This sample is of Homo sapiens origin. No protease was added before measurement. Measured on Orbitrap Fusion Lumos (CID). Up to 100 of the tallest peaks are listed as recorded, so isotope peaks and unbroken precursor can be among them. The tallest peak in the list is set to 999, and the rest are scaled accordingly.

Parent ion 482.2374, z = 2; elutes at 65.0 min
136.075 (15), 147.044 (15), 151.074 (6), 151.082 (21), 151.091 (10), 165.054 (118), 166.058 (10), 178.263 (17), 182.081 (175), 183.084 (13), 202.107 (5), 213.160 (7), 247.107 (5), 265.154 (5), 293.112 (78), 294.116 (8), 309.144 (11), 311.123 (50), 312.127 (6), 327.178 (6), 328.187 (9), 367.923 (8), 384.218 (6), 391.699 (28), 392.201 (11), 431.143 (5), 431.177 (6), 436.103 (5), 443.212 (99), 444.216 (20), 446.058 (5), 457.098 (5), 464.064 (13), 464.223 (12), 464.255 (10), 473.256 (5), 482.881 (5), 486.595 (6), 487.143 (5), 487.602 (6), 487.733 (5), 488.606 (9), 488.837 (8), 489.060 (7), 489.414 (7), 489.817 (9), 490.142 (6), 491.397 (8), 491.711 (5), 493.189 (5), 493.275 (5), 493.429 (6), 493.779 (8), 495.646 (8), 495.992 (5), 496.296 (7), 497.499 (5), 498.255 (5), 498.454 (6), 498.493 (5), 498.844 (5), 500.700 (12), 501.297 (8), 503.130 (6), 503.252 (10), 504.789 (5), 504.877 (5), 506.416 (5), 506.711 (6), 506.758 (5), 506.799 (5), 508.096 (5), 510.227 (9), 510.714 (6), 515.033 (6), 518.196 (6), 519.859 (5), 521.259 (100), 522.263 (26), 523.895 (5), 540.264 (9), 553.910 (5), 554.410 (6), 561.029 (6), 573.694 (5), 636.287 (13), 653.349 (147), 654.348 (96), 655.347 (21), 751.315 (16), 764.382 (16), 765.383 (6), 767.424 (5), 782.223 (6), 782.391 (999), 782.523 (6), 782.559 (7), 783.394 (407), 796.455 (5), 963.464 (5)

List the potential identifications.
LVDDPLEY (confident, 99%)

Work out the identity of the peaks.
782.391 b7, 783.394 b7 isotope, 182.081 y1, 653.349 b6, 521.259 y4, 443.212 b4, 654.348 b6 isotope, 293.112 y2-H2O, 311.123 y2, 522.263 y4 isotope, 655.347 b6 2nd isotope, 444.216 b4 isotope, 751.315 y6, 764.382 b7-H2O, 136.075 immonium Y, 183.084 y1 isotope, 636.287 y5, 503.252 y4-H2O, 328.187 b3, 540.264 b5, 294.116 y2-H2O isotope, 213.160 b2, 765.383 b7-H2O isotope, 312.127 y2 isotope, 963.464 p

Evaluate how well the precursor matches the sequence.
+0.6 ppm, based on a calculated m/z of 482.2371.

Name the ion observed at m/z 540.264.
What appears at m/z 540.264 is b5, namely the first 5 residues (LVDDP), charge 1+.

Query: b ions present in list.
b2, b3, b4, b5, b6 and b7.

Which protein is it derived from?
PALM2-AKAP2 fusion protein (PALM2AKAP2, Q9Y2D5), residues 792 to 799.